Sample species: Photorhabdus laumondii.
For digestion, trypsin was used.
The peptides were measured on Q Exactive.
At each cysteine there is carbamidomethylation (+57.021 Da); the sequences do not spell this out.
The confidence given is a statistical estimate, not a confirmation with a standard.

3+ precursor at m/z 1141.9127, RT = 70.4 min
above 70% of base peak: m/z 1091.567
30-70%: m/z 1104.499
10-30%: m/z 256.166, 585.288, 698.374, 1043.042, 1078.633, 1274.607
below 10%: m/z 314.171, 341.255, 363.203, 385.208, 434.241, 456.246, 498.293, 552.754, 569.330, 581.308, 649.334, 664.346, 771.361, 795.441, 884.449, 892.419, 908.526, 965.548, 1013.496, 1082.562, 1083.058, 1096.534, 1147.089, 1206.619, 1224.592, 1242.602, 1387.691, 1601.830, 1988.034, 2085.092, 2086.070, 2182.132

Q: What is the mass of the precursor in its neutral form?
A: Evaluating 3 × (m/z − 1.00728) gives 3422.716 Da.

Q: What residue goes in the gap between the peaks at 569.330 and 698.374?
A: gap=129.044; residue=glutamate (E); residue mass=129.043

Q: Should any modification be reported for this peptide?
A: Modifications to report: none.

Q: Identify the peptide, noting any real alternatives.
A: LAAIEAEWETQPPPAAFTLIGIPDQDKMENK (99%)

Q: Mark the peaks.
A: 649.334: y5; 892.419: y7; 1104.499: y9; 552.754: y9++; 1274.607: y11; 1387.691: y12; 1601.830: y14; 1988.034: y18; 1043.042: y19++; 2182.132: y20; 1091.567: y20++; 256.166: b3; 498.293: b5; 569.330: b6; 698.374: b7; 884.449: b8; 1013.496: b9; 1242.602: b11; 1082.562: y20-H2O++; 1083.058: y20-NH3++; 1147.089: y21-NH3++; 1096.534: b10-H2O; 1224.592: b11-H2O; 314.171: internal-AIE; 363.203: internal-PPPA; 385.208: internal-AAIE; 434.241: internal-PPPAA; 581.308: internal-PPPAAF